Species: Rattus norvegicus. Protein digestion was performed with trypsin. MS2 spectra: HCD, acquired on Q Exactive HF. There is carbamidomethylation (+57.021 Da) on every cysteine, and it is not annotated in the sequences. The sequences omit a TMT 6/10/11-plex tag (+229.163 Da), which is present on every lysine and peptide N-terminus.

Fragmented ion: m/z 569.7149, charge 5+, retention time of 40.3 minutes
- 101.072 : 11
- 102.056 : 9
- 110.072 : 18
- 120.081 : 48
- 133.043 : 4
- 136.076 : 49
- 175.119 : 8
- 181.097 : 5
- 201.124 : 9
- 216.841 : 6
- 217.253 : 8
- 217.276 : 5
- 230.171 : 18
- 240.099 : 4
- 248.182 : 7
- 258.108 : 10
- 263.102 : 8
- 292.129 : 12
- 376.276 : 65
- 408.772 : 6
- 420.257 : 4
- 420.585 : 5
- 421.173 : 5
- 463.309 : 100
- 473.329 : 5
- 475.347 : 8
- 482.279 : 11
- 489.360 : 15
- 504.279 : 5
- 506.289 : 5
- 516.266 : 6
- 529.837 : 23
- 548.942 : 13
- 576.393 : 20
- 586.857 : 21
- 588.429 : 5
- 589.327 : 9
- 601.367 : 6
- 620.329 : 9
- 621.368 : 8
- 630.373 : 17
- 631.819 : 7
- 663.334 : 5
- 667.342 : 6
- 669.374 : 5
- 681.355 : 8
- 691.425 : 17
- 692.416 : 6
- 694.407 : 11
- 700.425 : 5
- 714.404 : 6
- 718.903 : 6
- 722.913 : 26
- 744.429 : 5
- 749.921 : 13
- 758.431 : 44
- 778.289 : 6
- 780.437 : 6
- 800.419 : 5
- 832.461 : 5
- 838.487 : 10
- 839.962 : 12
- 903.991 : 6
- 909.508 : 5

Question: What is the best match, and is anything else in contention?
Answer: KQTIENSQGAYQEAFDISK
Assignment confidence: firm, 99%
Lower-ranked matches: -

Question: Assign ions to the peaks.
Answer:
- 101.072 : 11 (Imm-Q)
- 102.056 : 9 (Imm-E)
- 110.072 : 18 (none)
- 120.081 : 48 (Imm-F)
- 133.043 : 4 (none)
- 136.076 : 49 (Imm-Y)
- 175.119 : 8 (none)
- 181.097 : 5 (none)
- 201.124 : 9 (internal IS)
- 216.841 : 6 (none)
- 217.253 : 8 (none)
- 217.276 : 5 (none)
- 230.171 : 18 (cleaved tag)
- 240.099 : 4 (internal QE-H2O)
- 248.182 : 7 (none)
- 258.108 : 10 (internal QE)
- 263.102 : 8 (internal FD)
- 292.129 : 12 (internal YQ)
- 376.276 : 65 (y1)
- 408.772 : 6 (b3^2+)
- 420.257 : 4 (none)
- 420.585 : 5 (none)
- 421.173 : 5 (internal YQE)
- 463.309 : 100 (y2)
- 473.329 : 5 (none)
- 475.347 : 8 (none)
- 482.279 : 11 (none)
- 489.360 : 15 (none)
- 504.279 : 5 (none)
- 506.289 : 5 (none)
- 516.266 : 6 (none)
- 529.837 : 23 (b5^2+)
- 548.942 : 13 (none)
- 576.393 : 20 (y3)
- 586.857 : 21 (b6^2+)
- 588.429 : 5 (none)
- 589.327 : 9 (none)
- 601.367 : 6 (none)
- 620.329 : 9 (none)
- 621.368 : 8 (b7-H2O^2+)
- 630.373 : 17 (b7^2+)
- 631.819 : 7 (none)
- 663.334 : 5 (none)
- 667.342 : 6 (none)
- 669.374 : 5 (none)
- 681.355 : 8 (none)
- 691.425 : 17 (y4)
- 692.416 : 6 (none)
- 694.407 : 11 (b8^2+)
- 700.425 : 5 (none)
- 714.404 : 6 (b9-NH3^2+)
- 718.903 : 6 (none)
- 722.913 : 26 (b9^2+)
- 744.429 : 5 (none)
- 749.921 : 13 (b10-NH3^2+)
- 758.431 : 44 (b10^2+)
- 778.289 : 6 (none)
- 780.437 : 6 (none)
- 800.419 : 5 (none)
- 832.461 : 5 (none)
- 838.487 : 10 (y5)
- 839.962 : 12 (b11^2+)
- 903.991 : 6 (b12^2+)
- 909.508 : 5 (none)

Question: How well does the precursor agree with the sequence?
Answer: With a calculated m/z of 569.7128, the error comes to +3.8 ppm.